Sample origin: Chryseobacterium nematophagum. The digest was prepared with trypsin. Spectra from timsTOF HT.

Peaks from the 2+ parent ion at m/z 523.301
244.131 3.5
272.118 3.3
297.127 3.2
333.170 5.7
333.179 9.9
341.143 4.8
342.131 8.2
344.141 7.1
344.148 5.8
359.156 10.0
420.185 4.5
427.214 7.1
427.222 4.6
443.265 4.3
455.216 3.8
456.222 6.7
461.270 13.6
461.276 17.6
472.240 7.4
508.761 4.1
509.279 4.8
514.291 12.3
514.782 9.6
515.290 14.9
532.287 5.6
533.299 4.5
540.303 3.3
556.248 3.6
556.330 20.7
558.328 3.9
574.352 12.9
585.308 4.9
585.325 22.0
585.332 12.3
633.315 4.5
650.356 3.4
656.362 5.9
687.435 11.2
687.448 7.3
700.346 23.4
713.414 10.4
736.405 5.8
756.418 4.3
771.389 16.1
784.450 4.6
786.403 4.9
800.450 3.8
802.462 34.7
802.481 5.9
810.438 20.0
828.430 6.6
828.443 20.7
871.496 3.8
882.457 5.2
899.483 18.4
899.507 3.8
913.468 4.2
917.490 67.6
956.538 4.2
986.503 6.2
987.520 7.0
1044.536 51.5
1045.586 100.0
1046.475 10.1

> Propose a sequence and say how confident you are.
#1 KDDLIKDAK | 0.99

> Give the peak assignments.
precursor 1045.586 | y8 917.490 | y7 802.462 | b5 585.325 | b7 828.443 | b7-H2O 810.438 | b8 899.483 | y4 461.270 | y5 574.352 | precursor-H2O(2+) 514.291 | y6 687.435 | b6 713.414 | b3 359.156 | y3 333.179 | precursor-NH3(2+) 514.782 | b3-NH3 342.131 | b4 472.240 | int(DDL) 344.141 | b8-NH3 882.457 | b3-H2O 341.143 | y7-H2O 784.450 | y4-H2O 443.265 | a7 800.450 | b4-NH3 455.216 | b2 244.131